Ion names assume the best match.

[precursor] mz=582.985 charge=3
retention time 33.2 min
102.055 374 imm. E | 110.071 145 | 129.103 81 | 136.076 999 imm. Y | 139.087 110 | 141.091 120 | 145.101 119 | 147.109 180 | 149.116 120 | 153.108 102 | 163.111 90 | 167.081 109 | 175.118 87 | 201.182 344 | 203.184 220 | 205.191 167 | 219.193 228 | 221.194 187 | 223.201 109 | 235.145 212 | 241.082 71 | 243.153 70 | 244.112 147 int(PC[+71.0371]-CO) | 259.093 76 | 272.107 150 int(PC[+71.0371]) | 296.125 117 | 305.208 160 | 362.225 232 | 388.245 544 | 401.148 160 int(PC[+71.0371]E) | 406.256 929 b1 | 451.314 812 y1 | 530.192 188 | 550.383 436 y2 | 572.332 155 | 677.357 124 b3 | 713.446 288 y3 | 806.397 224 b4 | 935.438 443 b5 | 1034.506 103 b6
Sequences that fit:
1. [+304.2054]-TPC[+71.0371]EEVYVK[+304.2054] (75%)

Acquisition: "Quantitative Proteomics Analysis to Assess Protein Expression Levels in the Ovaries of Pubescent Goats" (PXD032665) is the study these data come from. Sample source (organism): Capra hircus. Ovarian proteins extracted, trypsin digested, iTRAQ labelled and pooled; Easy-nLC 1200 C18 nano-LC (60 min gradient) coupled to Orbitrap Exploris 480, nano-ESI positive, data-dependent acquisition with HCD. The sample: strain: Anhui white goat; material: ovary; itraq mix: prepubertal and pubertal ovaries. For digestion, trypsin was used.